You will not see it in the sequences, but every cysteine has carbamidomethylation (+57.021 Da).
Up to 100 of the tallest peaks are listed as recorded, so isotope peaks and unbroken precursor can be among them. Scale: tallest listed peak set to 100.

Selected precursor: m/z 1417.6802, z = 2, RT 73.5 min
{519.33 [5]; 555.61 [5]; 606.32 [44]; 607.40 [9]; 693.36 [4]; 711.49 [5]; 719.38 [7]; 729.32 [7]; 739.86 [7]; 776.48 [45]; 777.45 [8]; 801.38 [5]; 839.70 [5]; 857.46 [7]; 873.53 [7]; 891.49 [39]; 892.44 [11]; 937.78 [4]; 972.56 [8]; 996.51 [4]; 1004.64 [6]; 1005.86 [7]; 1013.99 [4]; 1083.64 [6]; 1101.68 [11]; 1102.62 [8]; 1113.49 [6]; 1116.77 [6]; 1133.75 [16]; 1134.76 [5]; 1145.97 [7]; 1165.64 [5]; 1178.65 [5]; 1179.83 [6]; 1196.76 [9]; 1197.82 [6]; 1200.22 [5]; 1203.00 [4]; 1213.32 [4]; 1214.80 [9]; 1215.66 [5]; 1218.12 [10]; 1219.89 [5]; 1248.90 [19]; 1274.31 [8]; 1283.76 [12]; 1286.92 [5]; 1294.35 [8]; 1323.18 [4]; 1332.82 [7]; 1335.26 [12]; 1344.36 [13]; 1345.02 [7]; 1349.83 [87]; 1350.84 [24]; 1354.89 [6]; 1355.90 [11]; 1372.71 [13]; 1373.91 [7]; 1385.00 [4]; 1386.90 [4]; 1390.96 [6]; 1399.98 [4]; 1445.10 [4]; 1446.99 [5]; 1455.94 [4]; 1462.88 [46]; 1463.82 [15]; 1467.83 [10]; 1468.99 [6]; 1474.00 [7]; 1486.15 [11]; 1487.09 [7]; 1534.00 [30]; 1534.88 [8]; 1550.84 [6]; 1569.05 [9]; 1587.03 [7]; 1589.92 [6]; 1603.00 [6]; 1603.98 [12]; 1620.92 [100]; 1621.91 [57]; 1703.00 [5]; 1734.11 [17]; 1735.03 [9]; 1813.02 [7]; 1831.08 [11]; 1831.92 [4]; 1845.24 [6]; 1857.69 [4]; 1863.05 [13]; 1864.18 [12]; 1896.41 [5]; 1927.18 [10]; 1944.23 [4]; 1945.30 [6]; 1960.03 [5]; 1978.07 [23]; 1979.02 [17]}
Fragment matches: y4 at 519.33 | y5 at 606.32 | y5 iso1 at 607.40 | b7-H2O at 711.49 | y6 at 719.38 | y7 at 776.48 | y7 iso1 at 777.45 | b8-H2O at 839.70 | b8 at 857.46 | y8-H2O at 873.53 | y8 at 891.49 | y8 iso1 at 892.44 | b9 at 972.56 | y9 at 1004.64 | b10-H2O at 1083.64 | b10 at 1101.68 | b10 iso1 at 1102.62 | y10-NH3 at 1116.77 | y10 at 1133.75 | y10 iso1 at 1134.76 | b11-H2O at 1196.76 | b11 at 1214.80 | b11 iso1 at 1215.66 | y11 at 1248.90 | y23 2+ at 1274.31 | b12-H2O at 1283.76 | y12-NH3 at 1332.82 | b25 2+ at 1344.36 | y12 at 1349.83 | y12 iso1 at 1350.84 | b13-H2O at 1354.89 | b13-NH3 at 1355.90 | b13 at 1372.71 | b13 iso1 at 1373.91 | y13 at 1462.88 | y13 iso1 at 1463.82 | b14-H2O at 1467.83 | b14 at 1486.15 | b14 iso1 at 1487.09 | y14 at 1534.00 | y14 iso1 at 1534.88 | b15-H2O at 1569.05 | b15 at 1587.03 | y15-H2O at 1603.00 | y15-NH3 at 1603.98 | y15 at 1620.92 | y15 iso1 at 1621.91 | y16 at 1734.11 | y16 iso1 at 1735.03 | b17-H2O at 1813.02 | b17 at 1831.08 | b17 iso1 at 1831.92 | y17 at 1863.05 | y17 iso1 at 1864.18 | b18-NH3 at 1927.18 | b18 at 1944.23 | b18 iso1 at 1945.30 | y18-H2O at 1960.03 | y18 at 1978.07 | y18 iso1 at 1979.02
Possible peptides:
  ATDLQSIQDEISALTDEIDGISNRTE - 99%
Calculated monoisotopic mass: 2833.3465 Da; Precursor mass error: -0.2 ppm; Explained intensity: 81%; Precursor neutral mass: 2833.346 Da; Peptide ends: one end was not made by the enzyme; Order taken from the database: A1-D3, L4-Q8, N23-T25

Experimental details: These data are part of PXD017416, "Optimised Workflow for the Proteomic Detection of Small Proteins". The analysed material came from Bacillus subtilis subsp. subtilis str. 168. Conditions of this sample: strain: 168 trp+; material: cells (intracellular proteins); extract: Lys-C digest; method: LTQ Orbitrap Elite, CID. Fragmentation | CID. Fragment masses are of low resolution, good to about 0.5 m/z.